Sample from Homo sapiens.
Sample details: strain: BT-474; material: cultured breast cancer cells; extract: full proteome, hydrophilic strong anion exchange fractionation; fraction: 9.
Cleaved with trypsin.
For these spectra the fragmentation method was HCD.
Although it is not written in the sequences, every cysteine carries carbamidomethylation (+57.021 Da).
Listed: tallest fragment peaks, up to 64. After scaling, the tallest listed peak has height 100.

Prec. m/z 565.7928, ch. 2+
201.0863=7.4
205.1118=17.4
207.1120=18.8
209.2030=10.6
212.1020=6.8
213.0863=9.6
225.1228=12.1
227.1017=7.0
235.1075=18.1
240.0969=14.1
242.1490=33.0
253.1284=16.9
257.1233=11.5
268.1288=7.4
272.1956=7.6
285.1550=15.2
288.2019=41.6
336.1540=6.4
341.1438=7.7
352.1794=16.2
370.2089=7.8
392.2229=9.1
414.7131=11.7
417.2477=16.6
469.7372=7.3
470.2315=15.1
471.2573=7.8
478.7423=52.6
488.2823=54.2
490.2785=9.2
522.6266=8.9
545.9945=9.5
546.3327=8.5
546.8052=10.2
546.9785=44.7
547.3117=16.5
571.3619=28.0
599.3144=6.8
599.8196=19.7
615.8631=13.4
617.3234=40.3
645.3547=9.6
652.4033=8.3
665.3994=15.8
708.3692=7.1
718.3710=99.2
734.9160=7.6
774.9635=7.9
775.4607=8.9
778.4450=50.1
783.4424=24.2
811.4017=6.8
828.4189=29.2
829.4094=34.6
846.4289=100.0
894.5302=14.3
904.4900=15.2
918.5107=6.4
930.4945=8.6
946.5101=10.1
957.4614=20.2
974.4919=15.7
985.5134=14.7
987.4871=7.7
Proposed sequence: (+43.01)-LQQTEAELR
Estimated confidence: 0.99
Could also be: nothing close
Calculated mass: 1129.5728 Da
Protein match: Valine--tRNA ligase (VARS1, P26640)
Residues: 1243-1251
Measured neutral mass: 1129.571 Da
Stretches of unproven order: L8-R9
Fragment matches:
201.09 internal-EA
257.12 internal-QQ
268.13 b(2)-NH3
285.16 b(2)
288.20 y(2)
414.71 y(7)-H2O^2+
417.25 y(3)
471.26 y(4)-NH3
478.74 y(8)-H2O^2+
488.28 y(4)
599.31 y(5)-H2O
617.32 y(5)
718.37 y(6)
828.42 y(7)-H2O
829.41 y(7)-NH3
846.43 y(7)
957.46 y(8)-NH3
974.49 y(8)